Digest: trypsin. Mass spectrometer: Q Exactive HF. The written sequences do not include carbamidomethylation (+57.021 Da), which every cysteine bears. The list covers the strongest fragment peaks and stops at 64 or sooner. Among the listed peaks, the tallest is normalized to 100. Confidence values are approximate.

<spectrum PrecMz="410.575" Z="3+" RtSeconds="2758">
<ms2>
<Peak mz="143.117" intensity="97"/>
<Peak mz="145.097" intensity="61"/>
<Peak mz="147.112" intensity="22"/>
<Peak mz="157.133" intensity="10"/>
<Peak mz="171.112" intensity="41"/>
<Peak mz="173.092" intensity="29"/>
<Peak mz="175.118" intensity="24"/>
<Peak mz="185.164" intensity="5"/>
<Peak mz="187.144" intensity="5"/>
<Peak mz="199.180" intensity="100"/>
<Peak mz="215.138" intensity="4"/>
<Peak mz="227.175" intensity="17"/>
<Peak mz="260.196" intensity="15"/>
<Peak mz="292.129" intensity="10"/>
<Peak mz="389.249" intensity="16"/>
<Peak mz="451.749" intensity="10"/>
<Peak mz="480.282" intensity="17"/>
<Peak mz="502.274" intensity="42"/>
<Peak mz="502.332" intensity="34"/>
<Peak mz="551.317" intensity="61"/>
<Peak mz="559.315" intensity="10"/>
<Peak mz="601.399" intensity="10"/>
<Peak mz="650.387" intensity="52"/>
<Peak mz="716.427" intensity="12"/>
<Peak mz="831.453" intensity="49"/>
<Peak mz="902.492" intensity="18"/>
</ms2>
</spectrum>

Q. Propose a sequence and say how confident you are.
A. LLTADDVLNKK [99%]

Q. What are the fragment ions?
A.
- 147.112: y(1)
- 389.249: y(3)
- 502.332: y(4)
- 601.399: y(5)
- 716.427: y(6)
- 831.453: y(7)
- 902.492: y(8)
- 451.749: y(8)²⁺
- 502.274: y(9)²⁺
- 227.175: b(2)
- 199.180: a(2)
- 145.097: internal TA-CO
- 173.092: internal TA
- 187.144: internal LT-CO
- 215.138: internal LT

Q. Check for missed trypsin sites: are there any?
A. The missed-cleavage count is 1, with no cut after K10.

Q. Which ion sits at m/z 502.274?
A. That peak, m/z 502.274, is y(9)²⁺: the last 9 residues (TADDVLNKK), charge 2+.

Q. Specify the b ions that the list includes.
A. b2.

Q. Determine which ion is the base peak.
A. Peak at m/z 199.180, assigned a(2): the first 2 residues (LL), charge 1+, minus CO.